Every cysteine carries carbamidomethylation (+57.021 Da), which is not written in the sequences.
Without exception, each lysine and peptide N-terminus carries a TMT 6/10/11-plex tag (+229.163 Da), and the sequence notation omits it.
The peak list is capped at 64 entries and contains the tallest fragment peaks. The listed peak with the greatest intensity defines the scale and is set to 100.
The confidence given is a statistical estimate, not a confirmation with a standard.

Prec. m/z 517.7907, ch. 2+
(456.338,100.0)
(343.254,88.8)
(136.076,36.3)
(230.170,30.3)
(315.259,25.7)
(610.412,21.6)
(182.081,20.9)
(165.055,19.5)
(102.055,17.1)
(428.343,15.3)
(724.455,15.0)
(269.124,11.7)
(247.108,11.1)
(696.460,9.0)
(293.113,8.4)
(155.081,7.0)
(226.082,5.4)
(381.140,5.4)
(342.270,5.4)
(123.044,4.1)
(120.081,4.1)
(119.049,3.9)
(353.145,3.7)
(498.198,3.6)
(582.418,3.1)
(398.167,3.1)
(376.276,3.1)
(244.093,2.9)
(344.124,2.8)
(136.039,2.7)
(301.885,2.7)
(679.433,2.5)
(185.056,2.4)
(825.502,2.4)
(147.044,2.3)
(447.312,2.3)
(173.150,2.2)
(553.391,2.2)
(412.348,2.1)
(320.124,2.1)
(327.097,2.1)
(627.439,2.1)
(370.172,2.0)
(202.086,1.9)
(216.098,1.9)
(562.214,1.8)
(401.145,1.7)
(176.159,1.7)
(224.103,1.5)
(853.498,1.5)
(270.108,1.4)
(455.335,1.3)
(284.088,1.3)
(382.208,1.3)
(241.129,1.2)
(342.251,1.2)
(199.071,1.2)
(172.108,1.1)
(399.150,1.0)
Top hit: LLPGNEY (near certain)
PTMs: only the fixed ones; Molecular formula: C45[13C]4H76N9[15N]O14; Error: +2.1 ppm; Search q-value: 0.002; Protein: Titin (Ttn, A2ASS6); Residues: 26655-26661; Species: Mus musculus; Specificity: one end was not made by the enzyme; Order not fixed by the main ion series: none
Fragment matches: y1+ +Y (182.081), b1+ +L (343.254), b2+ +L (456.338), b3+ +P (553.391), b4+ +G (610.412), b5+ +N (724.455), b6+ +E (853.498), y2-H2O+ (293.113), y5-NH3+ (562.214), a1+ (315.259), a2+ (428.343), a4+ (582.418), a5+ (696.460), a6+ (825.502), int. PG (155.081), int. NE-CO (216.098), int. NE-H2O (226.082), int. NE (244.093), int. PGN (269.124), int. LPGN (382.208), int. PGNE (398.167), Imm-E (102.055), Imm-Y (136.076), cleaved tag (230.170)

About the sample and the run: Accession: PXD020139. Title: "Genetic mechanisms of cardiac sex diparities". The sample was prepared from Mus musculus. Experimental condition: material: heart; mixed conditions: sexes and strains or genotypes in one TMT set; fraction: 3. The sample was digested using trypsin. The measurements used Q Exactive HF as the mass spectrometer and HCD for fragmentation.